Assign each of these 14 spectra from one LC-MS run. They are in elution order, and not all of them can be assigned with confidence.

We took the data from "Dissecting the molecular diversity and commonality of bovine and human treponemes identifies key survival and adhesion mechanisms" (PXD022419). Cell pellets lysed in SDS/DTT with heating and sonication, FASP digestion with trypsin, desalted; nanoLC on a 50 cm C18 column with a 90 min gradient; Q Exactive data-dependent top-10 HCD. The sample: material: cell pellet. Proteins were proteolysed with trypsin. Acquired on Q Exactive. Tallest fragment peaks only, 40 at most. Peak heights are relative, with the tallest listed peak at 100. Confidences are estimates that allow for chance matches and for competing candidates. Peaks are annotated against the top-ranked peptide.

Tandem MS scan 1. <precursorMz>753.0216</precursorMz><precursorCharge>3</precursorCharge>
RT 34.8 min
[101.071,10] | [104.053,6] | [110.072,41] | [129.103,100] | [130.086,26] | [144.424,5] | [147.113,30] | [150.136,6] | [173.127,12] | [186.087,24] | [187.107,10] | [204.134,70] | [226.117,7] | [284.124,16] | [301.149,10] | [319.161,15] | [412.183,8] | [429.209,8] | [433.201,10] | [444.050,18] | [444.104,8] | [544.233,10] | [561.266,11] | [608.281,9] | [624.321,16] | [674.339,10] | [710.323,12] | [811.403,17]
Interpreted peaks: y1 +K = 147.113; y2 +G = 204.134; y3 +N[Deamidated] = 319.161; y4 +N = 433.201; y5 +Q = 561.266; y6 +L = 674.339; y7 +H = 811.403; y20(3+) = 710.323; b4 = 429.209; y1-H2O = 129.103; y1-NH3 = 130.086; y2-NH3 = 187.107; y3-H2O = 301.149; y5-NH3 = 544.233; b2-NH3 = 226.117; b4-NH3 = 412.183; internal NA = 186.087; imm Q = 101.071; imm M = 104.053; imm H = 110.072
Proposed sequence: KNADVDSVGTQAEMHLQNN[Deamidated]GK (fairly confident)
Stretches of unproven order: N2-D4, V5-M14

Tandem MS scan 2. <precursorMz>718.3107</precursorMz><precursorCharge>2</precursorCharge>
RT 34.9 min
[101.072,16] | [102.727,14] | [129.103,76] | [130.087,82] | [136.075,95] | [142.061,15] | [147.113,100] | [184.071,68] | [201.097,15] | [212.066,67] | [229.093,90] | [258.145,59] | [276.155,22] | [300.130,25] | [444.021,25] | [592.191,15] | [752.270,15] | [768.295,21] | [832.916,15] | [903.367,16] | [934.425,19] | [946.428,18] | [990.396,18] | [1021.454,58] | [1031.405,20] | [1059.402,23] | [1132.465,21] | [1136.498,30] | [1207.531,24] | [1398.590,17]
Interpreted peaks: none made
Proposed sequence: none found

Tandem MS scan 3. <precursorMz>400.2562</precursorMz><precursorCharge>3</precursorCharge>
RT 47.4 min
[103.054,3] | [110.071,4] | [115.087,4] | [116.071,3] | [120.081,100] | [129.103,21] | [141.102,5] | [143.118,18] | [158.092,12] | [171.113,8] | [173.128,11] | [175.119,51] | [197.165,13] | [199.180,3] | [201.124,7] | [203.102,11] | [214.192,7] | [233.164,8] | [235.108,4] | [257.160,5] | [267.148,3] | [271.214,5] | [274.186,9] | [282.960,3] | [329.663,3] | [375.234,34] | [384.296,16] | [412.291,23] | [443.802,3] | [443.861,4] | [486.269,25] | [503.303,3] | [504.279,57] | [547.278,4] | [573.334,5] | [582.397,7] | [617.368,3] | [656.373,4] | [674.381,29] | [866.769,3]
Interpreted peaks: y1 +R = 175.119; y2 +V = 274.186; y3 +T = 375.234; y4 +E = 504.279; y5 +L = 617.368; y6 +G = 674.381; b4 = 412.291; b6 +IG = 582.397; y1-NH3 = 158.092; y2-NH3 = 257.160; y4-H2O = 486.269; y6-H2O = 656.373; b3-H2O(2+) = 141.102; a2 = 214.192; a3 = 271.214; a4 = 384.296; internal IG-CO = 143.118; internal IG = 171.113; internal TV-CO = 173.128; internal TV = 201.124
Proposed sequence: KIGIIGLETVR (confident)
Cleavage: one end was not made by the enzyme
Stretches of unproven order: K1-I4

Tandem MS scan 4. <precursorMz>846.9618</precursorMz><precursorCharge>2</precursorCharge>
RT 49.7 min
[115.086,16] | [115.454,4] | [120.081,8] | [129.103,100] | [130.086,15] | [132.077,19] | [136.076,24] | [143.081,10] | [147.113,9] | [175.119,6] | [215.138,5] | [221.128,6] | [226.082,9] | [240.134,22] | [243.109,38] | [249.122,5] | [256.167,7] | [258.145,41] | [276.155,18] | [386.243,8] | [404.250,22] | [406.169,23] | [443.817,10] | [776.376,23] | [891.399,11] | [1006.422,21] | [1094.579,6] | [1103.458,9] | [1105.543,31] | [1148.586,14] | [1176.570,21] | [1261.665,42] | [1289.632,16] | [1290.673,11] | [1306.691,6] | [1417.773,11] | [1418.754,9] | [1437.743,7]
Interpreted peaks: y1 +K = 147.113; y2 +E = 276.155; y3 +K = 404.250; y12 = 1437.743; b2 +AA = 143.081; b3 +L = 256.167; b10 = 1105.543; b11 +A = 1176.570; b13 +IK = 1417.773; y1-H2O = 129.103; y1-NH3 = 130.086; y2-H2O = 258.145; y3-H2O = 386.243; a2 = 115.086; a11 = 1148.586
Proposed sequence: AALTNEQIIEAIKEK and a sodium ion in place of a proton (+21.982 Da), position not fixed by the fragments (fairly confident)

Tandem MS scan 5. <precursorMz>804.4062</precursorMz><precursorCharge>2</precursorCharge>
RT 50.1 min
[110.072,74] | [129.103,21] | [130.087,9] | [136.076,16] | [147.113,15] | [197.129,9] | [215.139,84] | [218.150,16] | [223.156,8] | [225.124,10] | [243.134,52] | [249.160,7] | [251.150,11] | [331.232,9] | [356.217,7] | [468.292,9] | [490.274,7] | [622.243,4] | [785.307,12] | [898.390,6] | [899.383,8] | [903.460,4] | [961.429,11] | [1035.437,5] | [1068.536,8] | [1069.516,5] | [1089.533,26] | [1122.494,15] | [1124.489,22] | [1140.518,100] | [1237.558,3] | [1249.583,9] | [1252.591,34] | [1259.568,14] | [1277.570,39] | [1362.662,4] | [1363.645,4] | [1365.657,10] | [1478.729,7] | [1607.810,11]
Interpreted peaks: y1 +K = 147.113; y2 +A = 218.150; y3 +L = 331.232; y4 +H = 468.292; y8 = 903.460; y10 +GE = 1089.533; y11 +Y = 1252.591; y12 +I = 1365.657; b2 +EI = 243.134; b3 +I = 356.217; b10 = 1140.518; b11 +H = 1277.570; y1-H2O = 129.103; y1-NH3 = 130.087; b2-H2O = 225.124; b10-H2O = 1122.494; b11-H2O = 1259.568; a2 = 215.139; a11 = 1249.583; precursor = 1607.810; internal HL-CO = 223.156; internal HL = 251.150; imm H = 110.072; imm Y = 136.076
Proposed sequence: EIIYGENALDHLAK with a sodium ion in place of a proton (+21.982 Da); the site is not settled (fairly confident)

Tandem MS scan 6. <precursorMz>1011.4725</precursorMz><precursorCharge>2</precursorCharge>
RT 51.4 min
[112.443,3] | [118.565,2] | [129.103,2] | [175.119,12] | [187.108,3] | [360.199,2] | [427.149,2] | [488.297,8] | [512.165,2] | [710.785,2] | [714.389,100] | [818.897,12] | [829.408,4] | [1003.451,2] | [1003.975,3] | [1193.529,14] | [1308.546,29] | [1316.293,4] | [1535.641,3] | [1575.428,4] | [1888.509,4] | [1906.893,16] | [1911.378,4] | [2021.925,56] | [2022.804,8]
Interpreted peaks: y1 +R = 175.119; y3 +AN = 360.199; y4 +K = 488.297; y6 +PE = 714.389; y17 = 1906.893; b8 = 829.408; b11 +NID[Cation:Na] = 1193.529; b12 +D = 1308.546; a2 = 187.108
Proposed sequence: DVGDESILNIDDPEKANR plus a sodium ion in place of a proton (+21.982 Da), site not determined (tentative)

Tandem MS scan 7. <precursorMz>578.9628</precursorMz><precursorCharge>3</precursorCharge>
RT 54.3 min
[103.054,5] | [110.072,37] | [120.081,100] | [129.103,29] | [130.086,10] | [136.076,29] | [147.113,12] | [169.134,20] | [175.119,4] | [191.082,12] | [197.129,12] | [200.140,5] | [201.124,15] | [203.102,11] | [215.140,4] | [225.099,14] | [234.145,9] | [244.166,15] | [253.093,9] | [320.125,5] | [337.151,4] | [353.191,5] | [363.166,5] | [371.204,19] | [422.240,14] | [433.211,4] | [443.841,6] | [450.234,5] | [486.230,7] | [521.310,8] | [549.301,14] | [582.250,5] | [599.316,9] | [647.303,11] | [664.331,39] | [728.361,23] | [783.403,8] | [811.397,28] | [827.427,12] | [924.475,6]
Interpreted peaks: y1 +K = 147.113; y2 +S = 234.145; y3 +H = 371.204; y4 +D = 486.230; y5 +I = 599.316; y6 +E = 728.361; y7 +V = 827.427; y8 +P = 924.475; b3 +KGE[Cation:Na] = 337.151; b4 +I = 450.234; b5 +V = 549.301; b6 +D = 664.331; b7 +F = 811.397; y1-H2O = 129.103; y1-NH3 = 130.086; y3-H2O = 353.191; b3-NH3 = 320.125; b4-NH3 = 433.211; b6-NH3 = 647.303; a4 = 422.240; a5 = 521.310; a7 = 783.403; internal PV-CO = 169.134; internal PV = 197.129; internal HS = 225.099; internal DH = 253.093; imm H = 110.072; imm F = 120.081
Proposed sequence: KGEIVDFPVEIDHSK with a sodium ion in place of a proton (+21.982 Da); the site is not settled (fairly confident)

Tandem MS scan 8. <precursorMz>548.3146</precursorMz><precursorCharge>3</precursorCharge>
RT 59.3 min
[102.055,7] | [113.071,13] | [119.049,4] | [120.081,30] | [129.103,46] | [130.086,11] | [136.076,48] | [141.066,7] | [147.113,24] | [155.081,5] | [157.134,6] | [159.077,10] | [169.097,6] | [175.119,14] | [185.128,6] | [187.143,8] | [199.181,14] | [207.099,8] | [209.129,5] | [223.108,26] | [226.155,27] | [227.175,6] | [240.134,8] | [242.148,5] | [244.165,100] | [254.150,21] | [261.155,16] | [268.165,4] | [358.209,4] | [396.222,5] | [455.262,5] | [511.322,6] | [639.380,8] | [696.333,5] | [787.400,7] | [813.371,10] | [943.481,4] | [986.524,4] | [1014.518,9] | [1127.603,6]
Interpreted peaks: y1 +K = 147.113; y2 +P = 244.165; y5 +PGI = 511.322; b2 +GT = 159.077; y1-H2O = 129.103; y1-NH3 = 130.086; y2-H2O = 226.155; b2-H2O = 141.066; b3-H2O = 254.150; internal LAG = 242.148; internal PGI = 268.165; imm E = 102.055; imm F = 120.081
Proposed sequence: GTILAGVEKDFPGIPK with an M+1 precursor (fairly confident)
Stretches of unproven order: G1-T2, I3-F11, P12-I14

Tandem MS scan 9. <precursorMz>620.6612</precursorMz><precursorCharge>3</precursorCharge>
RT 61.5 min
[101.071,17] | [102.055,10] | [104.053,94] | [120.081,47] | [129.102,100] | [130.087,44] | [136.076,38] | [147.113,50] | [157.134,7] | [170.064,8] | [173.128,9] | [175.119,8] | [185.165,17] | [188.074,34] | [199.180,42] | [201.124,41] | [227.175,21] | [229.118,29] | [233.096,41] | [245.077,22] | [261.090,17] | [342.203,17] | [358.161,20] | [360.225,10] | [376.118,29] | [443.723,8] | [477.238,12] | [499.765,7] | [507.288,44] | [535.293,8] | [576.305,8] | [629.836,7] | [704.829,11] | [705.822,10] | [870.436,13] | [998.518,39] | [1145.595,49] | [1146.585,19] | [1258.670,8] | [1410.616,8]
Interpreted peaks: y1 +K = 147.113; y4 +GGV = 360.225; y8 = 870.436; y9 +K = 998.518; y9(2+) = 499.765; y10 +F = 1145.595; y11 +L = 1258.670; y11(2+) = 629.836; b2 +ME = 261.090; b3 +D = 376.118; y1-H2O = 129.102; y1-NH3 = 130.087; a2 = 233.096; internal IL-CO = 199.180; internal DI-CO = 201.124; internal IL = 227.175; internal DI = 229.118; internal ED = 245.077; internal DIL = 342.203; internal EDI = 358.161; imm E = 102.055; imm M = 104.053; imm F = 120.081
Proposed sequence: MEDILLFKDH[Oxidation]LEGGVK (leaning)

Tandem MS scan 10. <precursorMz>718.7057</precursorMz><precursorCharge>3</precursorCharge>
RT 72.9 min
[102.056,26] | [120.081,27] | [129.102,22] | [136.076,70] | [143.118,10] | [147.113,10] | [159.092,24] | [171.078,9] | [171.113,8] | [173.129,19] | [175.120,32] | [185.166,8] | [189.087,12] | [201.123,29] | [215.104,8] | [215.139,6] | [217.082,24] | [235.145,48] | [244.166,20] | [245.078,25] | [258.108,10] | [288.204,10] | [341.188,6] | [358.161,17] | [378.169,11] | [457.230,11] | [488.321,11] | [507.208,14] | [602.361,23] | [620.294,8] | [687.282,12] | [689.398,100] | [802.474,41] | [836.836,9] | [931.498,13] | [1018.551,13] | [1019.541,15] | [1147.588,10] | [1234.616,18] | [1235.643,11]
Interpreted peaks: y1 +R = 175.120; y2 +L = 288.204; y4 +SI = 488.321; y5 +N = 602.361; y6 +S = 689.398; y7 +I = 802.474; y9 +SE = 1018.551; y10 +E = 1147.588; y11 +S = 1234.616; b3 +YVD = 378.169; b4 +E = 507.208; b5 +I = 620.294; a2 = 235.145; internal VT-CO = 173.129; internal SE-CO = 189.087; internal VT = 201.123; internal VD = 215.104; internal SE = 217.082; internal DE = 245.078; internal DEI = 358.161; internal VDEI = 457.230; imm E = 102.056; imm Y = 136.076
Proposed sequence: YVDEIVTVSESEISNSILR with an M+1 precursor (confident)
Stretches of unproven order: Y1-D3, V6-V8, S11-E12, S16-I17

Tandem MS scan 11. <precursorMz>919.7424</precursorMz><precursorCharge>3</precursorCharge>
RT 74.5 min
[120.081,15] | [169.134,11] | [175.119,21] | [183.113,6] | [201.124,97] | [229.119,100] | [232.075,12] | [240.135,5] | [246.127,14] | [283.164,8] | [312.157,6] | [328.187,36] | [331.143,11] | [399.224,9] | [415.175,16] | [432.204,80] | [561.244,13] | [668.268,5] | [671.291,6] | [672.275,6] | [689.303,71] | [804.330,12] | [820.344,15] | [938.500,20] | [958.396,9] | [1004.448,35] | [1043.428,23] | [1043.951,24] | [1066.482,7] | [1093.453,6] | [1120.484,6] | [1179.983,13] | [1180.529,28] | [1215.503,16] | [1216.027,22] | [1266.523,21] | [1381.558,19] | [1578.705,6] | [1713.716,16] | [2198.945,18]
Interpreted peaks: y1 +R = 175.119; y3 +PC[Carbamidomethyl] = 432.204; y4 +E = 561.244; y5 +Q = 689.303; y6 +D = 804.330; y8 +SL = 1004.448; y10 +FD = 1266.523; y11 +D = 1381.558; y16(2+) = 958.396; y18(2+) +GI = 1043.428; y19 +I = 2198.945; y20(2+) +C[Carbamidomethyl] = 1179.983; y21(2+) +A = 1215.503; b2 +DL = 229.119; b3 +V = 328.187; b4 +A = 399.224; b10 = 1066.482; b11 +N = 1180.529; y3-NH3 = 415.175; y5-H2O = 671.291; y5-NH3 = 672.275; a2 = 201.124; internal AC[Carbamidomethyl] = 232.075; internal PVD = 312.157; internal VAC[Carbamidomethyl] = 331.143; imm F = 120.081
Proposed sequence: DLVAC[Carbamidomethyl]IGISDNPVDFDSLDQEPC[Carbamidomethyl]R plus a sodium ion in place of a proton (+21.982 Da), site not determined (fairly confident)

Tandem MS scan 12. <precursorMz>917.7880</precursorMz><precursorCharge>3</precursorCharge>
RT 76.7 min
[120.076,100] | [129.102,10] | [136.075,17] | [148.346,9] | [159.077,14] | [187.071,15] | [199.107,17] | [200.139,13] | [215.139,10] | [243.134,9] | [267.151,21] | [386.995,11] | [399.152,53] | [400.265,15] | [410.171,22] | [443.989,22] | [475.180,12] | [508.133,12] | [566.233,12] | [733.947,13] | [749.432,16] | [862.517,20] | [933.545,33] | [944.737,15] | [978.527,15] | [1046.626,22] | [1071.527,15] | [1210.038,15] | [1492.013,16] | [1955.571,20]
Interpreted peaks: y3 +PRK = 400.265; y6 +YSV = 749.432; y7 +L = 862.517; y8 +A = 933.545; y9 +L = 1046.626; b3 +FFD = 410.171; y1-H2O = 129.102; a2 = 267.151; internal PEGD = 399.152; imm Y = 136.075
Proposed sequence: FFDAEGEPEGDFYTVLALYSVPRK with an M+1 precursor (fairly confident)
Stretches of unproven order: F1-D3, A4-V15, Y19-V21, P22-K24

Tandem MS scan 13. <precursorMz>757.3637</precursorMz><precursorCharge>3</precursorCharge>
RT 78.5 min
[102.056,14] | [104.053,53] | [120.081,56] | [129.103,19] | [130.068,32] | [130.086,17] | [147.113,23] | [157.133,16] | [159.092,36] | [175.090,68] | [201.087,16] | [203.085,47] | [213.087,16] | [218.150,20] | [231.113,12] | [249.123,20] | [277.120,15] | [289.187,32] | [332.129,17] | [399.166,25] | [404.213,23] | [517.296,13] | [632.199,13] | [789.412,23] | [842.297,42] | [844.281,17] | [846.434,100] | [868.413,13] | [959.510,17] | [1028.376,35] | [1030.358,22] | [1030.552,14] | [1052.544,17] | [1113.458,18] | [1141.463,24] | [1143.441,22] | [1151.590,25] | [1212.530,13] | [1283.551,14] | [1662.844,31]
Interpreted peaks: none made
Proposed sequence: unidentified

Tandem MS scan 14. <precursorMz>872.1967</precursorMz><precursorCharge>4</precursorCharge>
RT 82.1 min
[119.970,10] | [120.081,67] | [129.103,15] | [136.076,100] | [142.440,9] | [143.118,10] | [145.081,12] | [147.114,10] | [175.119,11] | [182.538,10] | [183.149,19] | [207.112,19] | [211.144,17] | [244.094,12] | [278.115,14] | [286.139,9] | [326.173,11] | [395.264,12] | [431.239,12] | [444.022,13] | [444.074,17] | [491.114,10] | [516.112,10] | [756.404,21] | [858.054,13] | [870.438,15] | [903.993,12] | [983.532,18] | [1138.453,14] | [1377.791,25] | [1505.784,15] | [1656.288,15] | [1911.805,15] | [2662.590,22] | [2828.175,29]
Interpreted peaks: y1 +K = 147.114; y3 +HF = 431.239; y6 +PVE = 756.404; y7 +N = 870.438; y8 +L = 983.532; y12 = 1377.791; y1-H2O = 129.103; a2 = 207.112; internal PI-CO = 183.149; internal PI = 211.144; internal NE = 244.094; internal YN = 278.115; internal GID = 286.139; internal PVE = 326.173; internal PIIA = 395.264; imm F = 120.081; imm Y = 136.076
Proposed sequence: AYNEFGIDFIQGYGLTETSPIIALNPVEHFK with an M+2 precursor (tentative)